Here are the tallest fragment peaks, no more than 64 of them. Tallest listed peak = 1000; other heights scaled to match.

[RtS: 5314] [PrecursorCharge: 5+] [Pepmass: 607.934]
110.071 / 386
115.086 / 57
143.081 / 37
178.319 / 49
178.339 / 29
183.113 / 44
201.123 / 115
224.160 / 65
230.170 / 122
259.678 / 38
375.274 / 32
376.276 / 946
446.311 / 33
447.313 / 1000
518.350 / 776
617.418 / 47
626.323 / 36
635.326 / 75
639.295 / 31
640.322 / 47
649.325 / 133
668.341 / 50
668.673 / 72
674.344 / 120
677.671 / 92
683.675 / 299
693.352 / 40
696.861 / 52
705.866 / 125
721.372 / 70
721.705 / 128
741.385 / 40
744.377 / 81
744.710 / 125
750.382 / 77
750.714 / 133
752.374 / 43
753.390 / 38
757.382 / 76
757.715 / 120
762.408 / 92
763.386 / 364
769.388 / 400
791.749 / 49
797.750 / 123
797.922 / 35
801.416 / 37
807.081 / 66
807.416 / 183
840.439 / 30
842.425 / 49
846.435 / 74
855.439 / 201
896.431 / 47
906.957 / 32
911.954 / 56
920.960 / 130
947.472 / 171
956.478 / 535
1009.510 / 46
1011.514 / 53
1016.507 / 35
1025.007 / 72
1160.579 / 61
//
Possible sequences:
1. EVC(+57.02)DEVK(+229.16)AHLLADMAHISGLVAAK(+229.16) [99%]
Modifications: carbamidomethylation on C3, a TMT 6/10/11-plex tag on K7 and a TMT 6/10/11-plex tag on K24 | Calculated monoisotopic mass: 3034.6349 Da | Explained intensity: 76% | Backbone bonds with an ion: 16 of 23 | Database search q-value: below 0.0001 | Species: Homo sapiens
Annotation: 376.276 = y1, 447.313 = y2, 224.160 = y2²⁺, 518.350 = y3, 259.678 = y3²⁺, 617.418 = y4, 1160.579 = b8, 649.325 = b9²⁺, 705.866 = b10²⁺, 762.408 = b11²⁺, 797.922 = b12²⁺, 855.439 = b13²⁺, 920.960 = b14²⁺, 956.478 = b15²⁺, 1025.007 = b16²⁺, 683.675 = b16³⁺, 721.372 = b17³⁺, 750.382 = b18³⁺, 769.388 = b19³⁺, 807.081 = b20³⁺, 640.322 = b9-H2O²⁺, 696.861 = b10-H2O²⁺, 846.435 = b13-H2O²⁺, 911.954 = b14-H2O²⁺, 947.472 = b15-H2O²⁺, 201.123 = a2, 115.086 = internal-AA-CO, 143.081 = internal-AA, 110.071 = H immonium, 230.170 = intact tag, 721.705 = b17³⁺ isotope, 750.714 = b18³⁺ isotope, 807.416 = b20³⁺ isotope

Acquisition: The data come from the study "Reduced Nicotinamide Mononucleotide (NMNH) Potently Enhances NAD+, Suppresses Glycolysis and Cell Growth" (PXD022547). The sample analysed here came from Homo sapiens. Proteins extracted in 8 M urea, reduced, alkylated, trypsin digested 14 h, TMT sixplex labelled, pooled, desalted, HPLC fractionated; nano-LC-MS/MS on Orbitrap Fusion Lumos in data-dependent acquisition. Conditions of this sample: material: cultured cells. Digestion was done with trypsin. MS2 spectra: HCD, acquired on Orbitrap Fusion Lumos.